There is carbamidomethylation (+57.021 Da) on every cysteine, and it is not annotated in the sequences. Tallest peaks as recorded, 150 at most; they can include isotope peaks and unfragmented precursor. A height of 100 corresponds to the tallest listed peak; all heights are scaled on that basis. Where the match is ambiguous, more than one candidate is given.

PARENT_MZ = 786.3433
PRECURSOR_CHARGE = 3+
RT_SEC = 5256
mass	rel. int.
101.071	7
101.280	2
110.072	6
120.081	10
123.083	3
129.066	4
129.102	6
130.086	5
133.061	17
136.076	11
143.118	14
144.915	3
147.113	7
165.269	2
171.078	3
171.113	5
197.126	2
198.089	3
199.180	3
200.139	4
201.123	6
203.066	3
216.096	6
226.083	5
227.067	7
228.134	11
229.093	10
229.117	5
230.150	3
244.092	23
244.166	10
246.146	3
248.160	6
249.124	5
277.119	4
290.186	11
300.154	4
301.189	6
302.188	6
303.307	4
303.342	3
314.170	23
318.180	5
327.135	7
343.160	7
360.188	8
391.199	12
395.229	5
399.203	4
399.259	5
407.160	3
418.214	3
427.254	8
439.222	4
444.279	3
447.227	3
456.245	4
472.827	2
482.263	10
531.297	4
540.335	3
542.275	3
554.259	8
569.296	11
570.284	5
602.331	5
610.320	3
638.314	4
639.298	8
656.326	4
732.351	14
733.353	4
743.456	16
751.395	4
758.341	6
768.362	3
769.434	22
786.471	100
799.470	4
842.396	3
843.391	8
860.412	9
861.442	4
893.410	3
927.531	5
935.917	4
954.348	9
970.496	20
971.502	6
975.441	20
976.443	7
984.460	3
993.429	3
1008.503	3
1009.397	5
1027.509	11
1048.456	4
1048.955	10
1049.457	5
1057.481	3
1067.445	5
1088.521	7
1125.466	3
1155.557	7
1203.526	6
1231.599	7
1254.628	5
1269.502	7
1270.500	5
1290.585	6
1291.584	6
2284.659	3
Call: DQQDAGHSDISDLDQYSSFTK [99%]
Modified residues: none
Formula: C98H145N27O41
Intensity explained: 33%
Bond coverage: 14 of 20
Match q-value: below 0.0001
Observed mass: 2356.008 Da
Order not shown by the fragments: D1-Q2, A5-D9, S11-D12
Peak identities:
147.113 y1
248.160 y2
395.229 y3
482.263 y4
569.296 y5
732.351 y6
860.412 y7
975.441 y8
1088.521 y9
1290.585 y11
935.917 y17^2
993.429 y18^2
1057.481 y19^2
244.092 b2
954.348 b9
1067.445 b10
1269.502 b12
129.102 y1-18
130.086 y1-17
230.150 y2-18
842.396 y7-18
843.391 y7-17
1048.456 y19-18^2
1048.955 y19-17^2
226.083 b2-18
227.067 b2-17
216.096 a2
101.071 immonium Q
110.072 immonium H
120.081 immonium F
136.076 immonium Y
733.353 y6 isotope
976.443 y8 isotope
1049.457 y19-17^2 isotope
1270.500 b12 isotope
1291.584 y11 isotope

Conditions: The sample was digested using trypsin. Fragmentation mode: HCD.